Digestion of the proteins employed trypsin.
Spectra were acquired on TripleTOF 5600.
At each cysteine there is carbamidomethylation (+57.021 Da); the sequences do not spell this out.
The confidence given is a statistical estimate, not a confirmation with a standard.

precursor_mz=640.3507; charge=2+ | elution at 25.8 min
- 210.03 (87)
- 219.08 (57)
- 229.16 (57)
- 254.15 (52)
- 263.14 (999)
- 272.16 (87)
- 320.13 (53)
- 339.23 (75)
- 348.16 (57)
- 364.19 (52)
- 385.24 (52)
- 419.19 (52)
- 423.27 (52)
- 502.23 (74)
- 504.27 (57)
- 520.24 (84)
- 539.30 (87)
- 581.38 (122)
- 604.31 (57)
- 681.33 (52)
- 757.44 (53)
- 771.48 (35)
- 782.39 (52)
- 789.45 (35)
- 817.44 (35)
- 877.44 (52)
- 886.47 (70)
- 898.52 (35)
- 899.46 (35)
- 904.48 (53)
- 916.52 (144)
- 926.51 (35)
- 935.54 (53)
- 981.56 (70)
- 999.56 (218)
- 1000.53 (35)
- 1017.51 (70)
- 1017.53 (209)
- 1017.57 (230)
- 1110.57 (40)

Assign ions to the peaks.
- 263.14: y2 +PF
- 364.19: y3 +T
- 681.33: y6 +AM(+15.99)V
- 272.16: b3 +LGT
- 385.24: b4 +L
- 817.44: b8
- 916.52: b9 +V
- 1017.57: b10 +T
- 877.44: y8-H2O
- 254.15: b3-H2O
- 898.52: b9-H2O
- 999.56: b10-H2O
- 789.45: a8
- 320.13: TAM(+15.99) internal
- 348.16: M(+15.99)VT internal

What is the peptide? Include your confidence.
LGTLLTAM(+15.99)VTPF
Assignment confidence: 99%
Close rivals: nothing close